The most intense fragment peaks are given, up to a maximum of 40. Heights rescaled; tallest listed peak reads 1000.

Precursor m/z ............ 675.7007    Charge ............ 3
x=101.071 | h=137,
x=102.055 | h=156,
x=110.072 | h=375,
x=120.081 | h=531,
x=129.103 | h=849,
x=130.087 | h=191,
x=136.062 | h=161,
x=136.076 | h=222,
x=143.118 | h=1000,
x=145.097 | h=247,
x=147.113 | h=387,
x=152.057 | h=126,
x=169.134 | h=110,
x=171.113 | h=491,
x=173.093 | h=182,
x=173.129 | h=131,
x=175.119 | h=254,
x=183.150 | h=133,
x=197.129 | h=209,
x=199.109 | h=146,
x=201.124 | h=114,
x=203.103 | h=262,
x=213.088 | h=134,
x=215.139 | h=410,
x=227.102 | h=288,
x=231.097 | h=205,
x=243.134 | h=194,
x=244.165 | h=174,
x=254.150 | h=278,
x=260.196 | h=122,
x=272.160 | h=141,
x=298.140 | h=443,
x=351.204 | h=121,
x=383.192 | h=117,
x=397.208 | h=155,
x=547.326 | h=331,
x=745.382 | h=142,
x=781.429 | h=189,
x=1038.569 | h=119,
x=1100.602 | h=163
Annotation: [(102.06, "immonium E"), (129.10, "y1-H2O+"), (130.09, "y1-NH3+"), (143.12, "a2+"), (147.11, "y1+"), (171.11, "b2+"), (244.17, "a3+"), (254.15, "b3-H2O+"), (260.20, "y2+"), (272.16, "b3+"), (298.14, "PEA internal"), (383.19, "b4-H2O+"), (397.21, "PEAV internal"), (1100.60, "y11+")]
Sequence: AVTEPEAVKAELEANAAAIK
Posterior probability: 90%
PTMs: none
Elemental formula: C88H149N23O31
Theoretical neutral mass: 2024.0790 Da
Intensity explained: 46%
Bonds covered: 5 of 19
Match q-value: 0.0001
Protein match: 5-methyltetrahydropteroyltriglutamate--homocysteine S-methyltransferase (met-8, Q1K5P6)
Position in protein: 370-389
Protein's organism: Neurospora crassa
Precursor neutral mass: 2024.080 Da

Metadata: Biological source: Neurospora crassa. Sample conditions: strain: FGSC 2489; genotype: wild type; medium: Vogel's salts, pre-grown on 2% sucrose; treatment: D-glucose; dose: 2 mM; time: 2 minute; extract: IMAC phosphopeptide enrichment. Protein digestion was performed with trypsin. The instrument was Q Exactive.